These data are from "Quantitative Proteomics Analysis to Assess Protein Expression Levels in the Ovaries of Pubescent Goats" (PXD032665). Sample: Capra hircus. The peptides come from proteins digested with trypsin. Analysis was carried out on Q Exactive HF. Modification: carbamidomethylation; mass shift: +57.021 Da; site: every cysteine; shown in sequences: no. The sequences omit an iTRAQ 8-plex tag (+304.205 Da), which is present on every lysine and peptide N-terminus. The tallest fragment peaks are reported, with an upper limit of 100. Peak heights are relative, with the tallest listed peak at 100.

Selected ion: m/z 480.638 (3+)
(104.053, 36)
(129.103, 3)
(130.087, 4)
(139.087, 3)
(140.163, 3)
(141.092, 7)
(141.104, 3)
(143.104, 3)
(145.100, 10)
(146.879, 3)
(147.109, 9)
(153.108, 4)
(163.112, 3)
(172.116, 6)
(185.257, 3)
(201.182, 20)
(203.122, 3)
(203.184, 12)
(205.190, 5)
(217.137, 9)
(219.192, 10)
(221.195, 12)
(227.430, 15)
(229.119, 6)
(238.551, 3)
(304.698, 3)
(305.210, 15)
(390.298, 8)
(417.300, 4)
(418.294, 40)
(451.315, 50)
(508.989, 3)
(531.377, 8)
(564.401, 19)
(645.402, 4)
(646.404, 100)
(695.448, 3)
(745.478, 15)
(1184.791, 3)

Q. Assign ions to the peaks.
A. 451.32 y1 +K, 564.40 y2 +L, 418.29 b1 +I, 531.38 b2 +L, 646.40 b3 +D, 745.48 b4 +V, 390.30 a1, 229.12 LD internal, 104.05 immonium M, 305.21 cleaved tag

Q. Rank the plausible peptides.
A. ILDVMLK
Probability correct: 0.99
Alternative assignments: none found

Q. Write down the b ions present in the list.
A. b1, b2, b3 and b4.

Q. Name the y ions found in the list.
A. y1 and y2.

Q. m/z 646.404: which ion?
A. m/z 646.404 is due to b3, that is, the first 3 residues (ILD), charge 1+.